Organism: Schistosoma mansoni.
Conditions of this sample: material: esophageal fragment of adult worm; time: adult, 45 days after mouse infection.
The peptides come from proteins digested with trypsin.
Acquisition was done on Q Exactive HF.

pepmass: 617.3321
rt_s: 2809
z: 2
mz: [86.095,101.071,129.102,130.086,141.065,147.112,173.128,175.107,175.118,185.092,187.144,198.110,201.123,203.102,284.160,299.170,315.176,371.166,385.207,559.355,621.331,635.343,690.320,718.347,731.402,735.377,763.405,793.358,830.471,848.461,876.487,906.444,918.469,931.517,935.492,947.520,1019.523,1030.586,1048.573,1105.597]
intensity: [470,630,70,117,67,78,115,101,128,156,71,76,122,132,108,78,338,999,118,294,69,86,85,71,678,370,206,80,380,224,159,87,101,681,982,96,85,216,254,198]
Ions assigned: 86.095 = imm L/I | 175.118 = y1 | 187.144 = a2 | 793.358 = y7 | 906.444 = y8 | 1019.523 = y9
Ranking:
- TIILSNISC[Carbamidomethyl]GR 90%
Elemental formula: C51H92N16O17S; Bonds covered: 4 of 10; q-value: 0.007; Neutral mass: 1232.650 Da; Stretches of unproven order: T1-I2, S5-G10
Likely also present: TTVTVGDVTAIR, charge 2, m/z 616.84; its peaks: 203.102 = b2 | 559.355 = y5 | 731.402 = y7 | 830.471 = y8 | 931.517 = y9 | 1030.586 = y10